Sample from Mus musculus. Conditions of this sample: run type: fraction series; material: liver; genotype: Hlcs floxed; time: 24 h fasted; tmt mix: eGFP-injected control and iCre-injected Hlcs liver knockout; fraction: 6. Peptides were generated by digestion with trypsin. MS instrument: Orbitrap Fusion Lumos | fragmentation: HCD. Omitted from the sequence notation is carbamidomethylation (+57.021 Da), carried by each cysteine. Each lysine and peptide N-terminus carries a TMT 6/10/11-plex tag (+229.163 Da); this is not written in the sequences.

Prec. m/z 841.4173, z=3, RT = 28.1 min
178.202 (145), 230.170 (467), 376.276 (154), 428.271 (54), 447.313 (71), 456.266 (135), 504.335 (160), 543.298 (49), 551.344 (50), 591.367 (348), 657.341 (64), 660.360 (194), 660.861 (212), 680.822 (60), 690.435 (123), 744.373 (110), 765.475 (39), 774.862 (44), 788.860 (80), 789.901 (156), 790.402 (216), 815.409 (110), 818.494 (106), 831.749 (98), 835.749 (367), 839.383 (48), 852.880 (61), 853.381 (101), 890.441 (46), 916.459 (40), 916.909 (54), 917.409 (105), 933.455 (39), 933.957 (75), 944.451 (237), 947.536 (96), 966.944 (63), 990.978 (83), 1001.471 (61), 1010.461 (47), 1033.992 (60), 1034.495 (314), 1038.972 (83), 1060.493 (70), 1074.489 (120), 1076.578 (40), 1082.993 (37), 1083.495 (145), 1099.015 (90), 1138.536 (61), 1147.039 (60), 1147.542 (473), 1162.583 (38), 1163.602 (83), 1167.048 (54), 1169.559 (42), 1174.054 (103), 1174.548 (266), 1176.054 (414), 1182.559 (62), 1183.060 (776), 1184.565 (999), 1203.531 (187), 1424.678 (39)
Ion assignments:
376.276 → y1 +K
447.313 → y2 +A
504.335 → y3 +G
591.367 → y4 +S
690.435 → y5 +V
818.494 → y6 +Q
947.536 → y7 +E
1076.578 → y8 +E
1163.602 → y9 +S
660.360 → y10 2+ +R
789.901 → y13 2+ +GSD
933.455 → y16 2+ +SAE
1033.992 → y18 2+ +SN
456.266 → b2 +PE
543.298 → b3 +S
657.341 → b4 +N
744.373 → b5 +S
815.409 → b6 +A
944.451 → b7 +E
1001.471 → b8 +G
1203.531 → b10 +SD
852.880 → b14 2+
916.909 → b15 2+ +Q
428.271 → a2
916.459 → a7
835.749 → precursor-NH3 3+
230.170 → cleaved tag
660.861 → y10 2+ iso1
790.402 → y13 2+ iso1
853.381 → b14 2+ iso1
917.409 → b15 2+ iso1
933.957 → y16 2+ iso1
Plausible peptides:
1. PESNSAEGSDRSEEQVSGAK 0.99
Formula: C96[13C]8H170N28[15N]2O42
Mass error: +0.1 ppm
Matched intensity: 46%
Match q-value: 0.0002
Precursor neutral mass: 2521.230 Da
Stretches of unproven order: P1-E2, S9-D10